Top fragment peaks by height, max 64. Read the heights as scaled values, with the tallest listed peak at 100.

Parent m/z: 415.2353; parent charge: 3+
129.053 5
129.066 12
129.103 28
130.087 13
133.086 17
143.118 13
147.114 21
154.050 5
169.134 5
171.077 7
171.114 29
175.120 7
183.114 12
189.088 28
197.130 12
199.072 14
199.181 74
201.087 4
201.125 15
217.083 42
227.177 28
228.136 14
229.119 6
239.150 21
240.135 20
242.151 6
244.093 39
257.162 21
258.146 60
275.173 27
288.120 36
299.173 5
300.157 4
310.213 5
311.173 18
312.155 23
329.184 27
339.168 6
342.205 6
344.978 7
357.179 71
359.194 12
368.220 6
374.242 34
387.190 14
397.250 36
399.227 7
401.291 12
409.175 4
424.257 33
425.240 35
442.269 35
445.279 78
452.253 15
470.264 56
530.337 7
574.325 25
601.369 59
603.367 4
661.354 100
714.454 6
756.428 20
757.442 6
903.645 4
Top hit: LGADLLSEAVQK
ID confidence: 99%
Theoretical neutral mass: 1242.6820 Da | Precursor error: +1.7 ppm | Explained intensity: 73% | Backbone bonds with an ion: 10 of 11 | Protein's organism: Homo sapiens | Measured neutral mass: 1242.684 Da | Residues the ladder does not order: L1-G2
Peak identities: [(147.114, "y1"), (275.173, "y2"), (374.242, "y3"), (445.279, "y4"), (574.325, "y5"), (661.354, "y6"), (171.114, "b2"), (242.151, "b3"), (357.179, "b4"), (470.264, "b5"), (129.103, "y1-H2O"), (130.087, "y1-NH3"), (257.162, "y2-H2O"), (258.146, "y2-NH3"), (756.428, "y7-H2O"), (339.168, "b4-H2O"), (452.253, "b5-H2O"), (143.118, "a2"), (329.184, "a4"), (442.269, "a5"), (129.066, "int(GA)"), (183.114, "int(LS-H2O)"), (189.088, "int(SE-CO)"), (199.072, "int(SE-H2O)"), (199.181, "int(LL-CO)"), (201.087, "int(EA)"), (201.125, "int(LS)"), (217.083, "int(SE)"), (227.177, "int(LL)"), (228.136, "int(VQ)"), (229.119, "int(DL)"), (244.093, "int(GAD)"), (288.120, "int(SEA)"), (299.173, "int(AVQ)"), (300.157, "int(ADL)"), (342.205, "int(DLL)"), (387.190, "int(SEAV)")]

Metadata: The sample was prepared from Homo sapiens. Protease for the digest: trypsin. Peptide fragmentation: HCD.